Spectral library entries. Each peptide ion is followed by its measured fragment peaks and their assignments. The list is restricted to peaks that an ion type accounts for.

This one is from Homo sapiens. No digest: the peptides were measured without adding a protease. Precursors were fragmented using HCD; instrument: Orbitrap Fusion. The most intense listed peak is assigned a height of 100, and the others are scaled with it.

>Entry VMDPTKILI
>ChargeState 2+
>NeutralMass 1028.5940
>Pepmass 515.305
Peak m/z	relative abundance	annotation
84.081	49	K-NH3 immonium
86.096	80	L/I immonium
104.053	15	M immonium
132.102	38	y1
171.113	5	int. PT-CO
185.092	6	int. DP-CO
199.108	12	int. PT
203.121	100	a2
212.139	6	int. TK-H2O
213.087	8	int. DP
227.176	5	y2-H2O
230.150	12	int. TK
231.116	47	b2
245.186	15	y2
247.075	9	int. MD
296.124	5	int. DPT-H2O
314.135	12	int. DPT
327.203	29	int. PTK
342.736	9	y6^2
346.143	33	b3
400.251	7	y7^2
440.287	28	int. PTKI
442.230	16	int. DPTK
449.758	22	b8^2
486.365	6	y4
506.300	5	parent-H2O^2
553.372	17	int. PTKIL
587.414	5	y5
672.340	8	b6
684.466	71	y6
767.411	5	b7-H2O
781.480	4	y7-H2O
785.423	37	b7
799.492	94	y7
898.507	46	b8
930.534	10	y8
Estimated confidence: high, 99%

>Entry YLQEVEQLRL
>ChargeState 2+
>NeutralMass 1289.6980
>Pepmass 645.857
Peak m/z	relative abundance	annotation
101.071	24	Q immonium
102.055	6	E immonium
136.076	97	Y immonium
201.123	6	int. EV-CO
229.118	8	int. EV
230.114	6	int. QE-CO
240.098	12	int. QE-H2O
242.150	10	int. LQ
249.160	73	a2
258.109	21	int. QE
271.177	6	y2-NH3
277.155	23	b2
288.203	23	y2
357.177	11	int. QEV
401.288	15	y3
405.214	19	b3
498.778	35	y8-H2O^2
507.783	28	y8^2
529.347	31	y4
534.257	15	b4
580.310	49	b9^2
633.326	12	b5
636.858	7	parent-H2O^2
637.348	8	parent-NH3^2
640.373	6	y5-H2O
658.389	73	y5
757.458	65	y6
762.367	7	b6
868.489	7	y7-H2O
886.500	85	y7
996.549	9	y8-H2O
997.535	29	y8-NH3
1003.509	9	b8
1014.558	100	y8
1127.643	9	y9
Estimated confidence: high, 99%